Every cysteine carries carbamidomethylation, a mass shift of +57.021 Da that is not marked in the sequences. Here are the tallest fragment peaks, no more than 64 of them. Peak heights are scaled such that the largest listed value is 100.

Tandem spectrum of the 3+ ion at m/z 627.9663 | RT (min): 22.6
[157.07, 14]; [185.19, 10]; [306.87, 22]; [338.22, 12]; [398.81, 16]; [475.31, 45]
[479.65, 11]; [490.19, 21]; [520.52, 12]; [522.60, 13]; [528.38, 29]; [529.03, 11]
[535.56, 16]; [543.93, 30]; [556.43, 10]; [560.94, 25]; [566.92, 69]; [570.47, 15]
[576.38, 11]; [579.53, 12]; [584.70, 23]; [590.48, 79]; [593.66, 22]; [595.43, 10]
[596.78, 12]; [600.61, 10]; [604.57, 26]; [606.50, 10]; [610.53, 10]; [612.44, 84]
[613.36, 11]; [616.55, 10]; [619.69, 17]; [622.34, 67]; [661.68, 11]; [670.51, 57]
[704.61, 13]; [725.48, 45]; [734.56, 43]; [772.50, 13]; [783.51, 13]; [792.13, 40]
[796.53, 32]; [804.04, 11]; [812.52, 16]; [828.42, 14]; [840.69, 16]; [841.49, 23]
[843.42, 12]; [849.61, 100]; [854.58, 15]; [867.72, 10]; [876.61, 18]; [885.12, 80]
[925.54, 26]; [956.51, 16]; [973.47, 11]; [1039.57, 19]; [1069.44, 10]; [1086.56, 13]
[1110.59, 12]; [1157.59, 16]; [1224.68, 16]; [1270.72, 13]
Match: LADDKNN(+0.98)ANEALHHYR 0.65; or LADDKN(+0.98)NANEALHHYR 0.30
The fragments leave the site open.
Measured neutral mass: 1880.877 Da
Fragment matches (best match): y2+ (338.22); y3+ (475.31); y4+ (612.44); y4++ (306.87); y5+ (725.48); y6+ (796.53); y6++ (398.81); y7+ (925.54); y8+ (1039.57); y8++ (520.52); y9+ (1110.59); y11++ (670.51); y12++ (734.56); y12+++ (490.19); y13++ (792.13); y14++ (849.61); y14+++ (566.92); y15++ (885.12); y15+++ (590.48); b2+ (185.19); b7+ (772.50); b8+ (843.42); b10+ (1086.56); b10++ (543.93); b11+ (1157.59); b11++ (579.53); b12+ (1270.72); b13++ (704.61); b15++ (854.58); parent-H2O+++ (622.34)

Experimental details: Cell pellet bead-beaten in RIPA buffer; proteins separated on 3-8% Tris-acetate gel, silver-stained, sliced by size range, reduced, alkylated, trypsin-digested in gel; nanoLC-MS/MS on Orbitrap Fusion Lumos. The sample: run type: fraction series; organism: Candidatus Nanohaloarchaeum antarcticus with Halorubrum lacusprofundi (enrichment co-culture); material: cells (whole cell protein extract); extract: SDS-PAGE gel slice, in-gel trypsin digest; fraction: gel slice 52-95 kDa. Enzyme used for proteolysis: trypsin. The peptides were measured on Orbitrap Fusion Lumos. Fragments were measured at unit resolution, so match them within 0.5 m/z.